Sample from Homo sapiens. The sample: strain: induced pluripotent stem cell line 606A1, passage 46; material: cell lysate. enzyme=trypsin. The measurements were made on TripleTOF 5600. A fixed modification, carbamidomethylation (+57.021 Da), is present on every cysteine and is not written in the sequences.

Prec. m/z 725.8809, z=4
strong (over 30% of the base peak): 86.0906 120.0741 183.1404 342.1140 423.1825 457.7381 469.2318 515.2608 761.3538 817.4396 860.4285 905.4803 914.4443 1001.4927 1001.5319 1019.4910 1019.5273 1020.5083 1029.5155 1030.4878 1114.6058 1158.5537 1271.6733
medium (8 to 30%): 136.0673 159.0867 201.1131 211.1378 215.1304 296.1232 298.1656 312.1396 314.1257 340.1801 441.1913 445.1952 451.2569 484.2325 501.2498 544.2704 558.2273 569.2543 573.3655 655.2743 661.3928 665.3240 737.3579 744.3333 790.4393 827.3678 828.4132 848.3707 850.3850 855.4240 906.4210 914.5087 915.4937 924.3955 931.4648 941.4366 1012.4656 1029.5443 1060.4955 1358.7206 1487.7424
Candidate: ISLHPIEDNPIEEISVLSPEDLEAIK, probability 0.90
Chemical formula: C129H210N30O45 | Monoisotopic mass: 2899.5066 Da | Bond coverage: 11 of 25 | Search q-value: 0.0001 | Observed mass: 2899.494 Da | Order not fixed by the main ion series: I1-I6, P10-E12, I14-V16, E20-D21, L22-K26
Interpreted peaks: 457.74 [y8++]; 469.23 [internal PIEE]; 501.25 [b9-H2O++]; 573.37 [y5]; 661.39 [b6]; 790.44 [b7]; 817.44 [y7]; 905.48 [b8]; 914.51 [y8]; 1001.49 [b9-H2O]; 1001.53 [y9]; 1019.53 [b9]; 1114.61 [y10]; 1358.72 [b12]; 1487.74 [b13]